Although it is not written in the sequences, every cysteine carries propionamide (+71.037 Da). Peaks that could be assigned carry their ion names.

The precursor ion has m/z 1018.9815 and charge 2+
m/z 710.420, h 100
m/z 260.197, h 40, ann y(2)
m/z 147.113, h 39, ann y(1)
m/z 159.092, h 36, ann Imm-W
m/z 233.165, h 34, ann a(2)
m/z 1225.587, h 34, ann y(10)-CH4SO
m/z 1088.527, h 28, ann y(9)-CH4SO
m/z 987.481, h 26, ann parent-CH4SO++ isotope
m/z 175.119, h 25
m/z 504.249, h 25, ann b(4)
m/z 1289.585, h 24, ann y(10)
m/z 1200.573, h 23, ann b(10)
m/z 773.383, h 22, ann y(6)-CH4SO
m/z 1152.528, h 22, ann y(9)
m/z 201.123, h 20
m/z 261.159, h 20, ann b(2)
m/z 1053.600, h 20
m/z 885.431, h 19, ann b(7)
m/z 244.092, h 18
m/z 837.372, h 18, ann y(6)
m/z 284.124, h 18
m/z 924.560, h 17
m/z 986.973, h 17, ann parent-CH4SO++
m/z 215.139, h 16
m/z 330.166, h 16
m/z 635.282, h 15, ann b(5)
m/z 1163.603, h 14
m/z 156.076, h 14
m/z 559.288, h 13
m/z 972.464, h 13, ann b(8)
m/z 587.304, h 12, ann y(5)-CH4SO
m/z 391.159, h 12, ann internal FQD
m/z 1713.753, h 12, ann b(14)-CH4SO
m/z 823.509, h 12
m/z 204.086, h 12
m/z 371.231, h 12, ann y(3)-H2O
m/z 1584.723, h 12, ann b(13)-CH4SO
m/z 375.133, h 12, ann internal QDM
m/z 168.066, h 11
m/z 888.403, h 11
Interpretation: LFQDMLHSIDWM(+15.99)DEIK
Chance of being right: 99%
PTMs: oxidation on M12
Molecular formula: C91H137N21O28S2
Calculated monoisotopic mass: 2035.9383 Da
Matched intensity: 61%
Backbone bonds with an ion: 9 of 15
Organism: Homo sapiens
Observed mass: 2035.948 Da
Order not fixed by the main ion series: L1-F2, Q3-D4, I9-D10, W11-E14

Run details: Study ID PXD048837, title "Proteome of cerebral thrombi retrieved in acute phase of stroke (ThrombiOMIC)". Taxon: Homo sapiens. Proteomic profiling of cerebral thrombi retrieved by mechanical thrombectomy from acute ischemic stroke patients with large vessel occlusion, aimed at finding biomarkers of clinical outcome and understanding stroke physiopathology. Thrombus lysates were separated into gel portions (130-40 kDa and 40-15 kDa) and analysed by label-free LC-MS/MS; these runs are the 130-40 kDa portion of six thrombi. Proteolysis: trypsin. Fragmentation by HCD; spectra measured on Q Exactive.